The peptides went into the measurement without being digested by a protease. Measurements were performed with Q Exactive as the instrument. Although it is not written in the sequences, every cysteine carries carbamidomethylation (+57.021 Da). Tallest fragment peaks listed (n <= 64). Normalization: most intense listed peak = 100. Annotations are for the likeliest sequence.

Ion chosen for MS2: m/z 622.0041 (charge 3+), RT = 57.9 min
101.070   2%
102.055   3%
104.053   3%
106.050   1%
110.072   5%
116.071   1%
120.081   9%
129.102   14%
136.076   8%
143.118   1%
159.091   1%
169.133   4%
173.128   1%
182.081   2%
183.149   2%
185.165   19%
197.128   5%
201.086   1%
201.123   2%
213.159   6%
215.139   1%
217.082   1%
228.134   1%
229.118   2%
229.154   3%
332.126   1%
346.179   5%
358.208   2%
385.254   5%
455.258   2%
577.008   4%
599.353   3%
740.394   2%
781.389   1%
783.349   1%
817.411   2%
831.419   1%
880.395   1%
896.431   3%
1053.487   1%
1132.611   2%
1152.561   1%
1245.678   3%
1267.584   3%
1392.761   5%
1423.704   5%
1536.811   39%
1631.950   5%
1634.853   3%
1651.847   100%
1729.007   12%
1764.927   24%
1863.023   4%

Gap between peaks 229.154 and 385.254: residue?
The gap amounts to 156.100; the matching residue is arginine (R) at residue mass 156.101.

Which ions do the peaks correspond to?
229.154 [y2 +PL]; 385.254 [y3 +R]; 599.353 [y5 +VD]; 1132.611 [y9]; 1245.678 [y10 +I]; 1392.761 [y11 +F]; 740.394 [y12 2+ +S]; 1536.811 [y13 +G]; 1651.847 [y14 +D]; 1764.927 [y15 +I]; 213.159 [b2 +VI]; 817.411 [y14-H2O 2+]; 185.165 [a2]; 201.123 [internal ID-CO]; 229.118 [internal ID]; 120.081 [imm(F)]; 136.076 [imm(Y)]

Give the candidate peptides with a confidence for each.
VIDGSFIVRYDVDRPL
Reliability: firm

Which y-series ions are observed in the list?
y2, y3, y5, y9, y10, y11, y12, y13, y14 and y15.

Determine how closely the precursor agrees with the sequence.
With a calculated m/z of 622.0036, the error comes to +0.8 ppm.

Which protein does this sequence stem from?
Inter-alpha-trypsin inhibitor heavy chain H4 (ITIH4, Q3T052, Bos taurus), residues 233 to 248.